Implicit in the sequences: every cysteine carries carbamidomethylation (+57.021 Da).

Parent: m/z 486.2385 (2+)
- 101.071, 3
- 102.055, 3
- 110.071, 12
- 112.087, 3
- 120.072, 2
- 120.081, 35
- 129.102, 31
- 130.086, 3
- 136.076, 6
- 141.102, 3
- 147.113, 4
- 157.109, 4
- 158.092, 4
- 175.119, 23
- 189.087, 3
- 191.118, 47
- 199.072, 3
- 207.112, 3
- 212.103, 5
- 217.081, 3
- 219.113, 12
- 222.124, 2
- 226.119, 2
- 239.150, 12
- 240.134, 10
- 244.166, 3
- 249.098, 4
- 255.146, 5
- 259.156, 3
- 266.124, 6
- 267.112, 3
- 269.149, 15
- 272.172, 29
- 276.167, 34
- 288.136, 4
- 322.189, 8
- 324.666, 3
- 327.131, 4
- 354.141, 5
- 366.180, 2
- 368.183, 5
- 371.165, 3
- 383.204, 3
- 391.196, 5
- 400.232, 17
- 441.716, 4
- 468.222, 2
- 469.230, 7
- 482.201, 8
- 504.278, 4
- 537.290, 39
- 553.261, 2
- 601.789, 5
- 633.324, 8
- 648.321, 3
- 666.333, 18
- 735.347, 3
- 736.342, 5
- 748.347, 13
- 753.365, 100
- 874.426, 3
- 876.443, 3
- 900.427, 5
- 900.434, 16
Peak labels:
y1: 175.119
y2: 272.172
y3: 400.232
y4: 537.290
y4^2: 269.149
y5: 666.333
y6: 753.365
y7: 900.434
b2: 219.113
y1-H2O: 157.109
y1-NH3: 158.092
y2-NH3: 255.146
y3-NH3: 383.204
y5-H2O: 648.321
y5-H2O^2: 324.666
y6-NH3: 736.342
y6-H2O^2: 368.183
y7-H2O^2: 441.716
b3-H2O: 288.136
a2: 191.118
int SE-CO: 189.087
int SE-H2O: 199.072
int SE: 217.081
int QP: 226.119
int EH-H2O: 249.098
int HQ: 266.124
int EH: 267.112
int SEH: 354.141
int SEHQ: 482.201
Imm-Q: 101.071
Imm-E: 102.055
Imm-H: 110.071
Imm-R-NH3: 112.087
Imm-F: 120.081
Proposed peptide: AFSEHQPR
Assignment confidence: high, 99%
Could also be: none close
Modifications: none
Molecular formula: C42H62N14O13
Monoisotopic mass: 970.4621 Da
Precursor mass error: +0.4 ppm
Explained intensity: 69%
Backbone bonds with an ion: 7 of 7
Protein match: Aprataxin and PNK-like factor (Aplf, Q9D842)
Order not shown by the fragments: none

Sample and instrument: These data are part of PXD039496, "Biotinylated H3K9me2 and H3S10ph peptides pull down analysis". This sample is of Mus musculus origin. Experimental condition: strain: EGFP-SSC cell line; material: spermatogonial stem cell lysate; treatment: H3S10ph peptide bait; time: 48 h differentiation co-culture; extract: biotin-streptavidin peptide pull-down, on-bead digest. The sample was digested using trypsin. Acquisition instrument: Orbitrap Fusion Lumos. Fragments with a clear isotope pattern were recalculated as singly charged ions.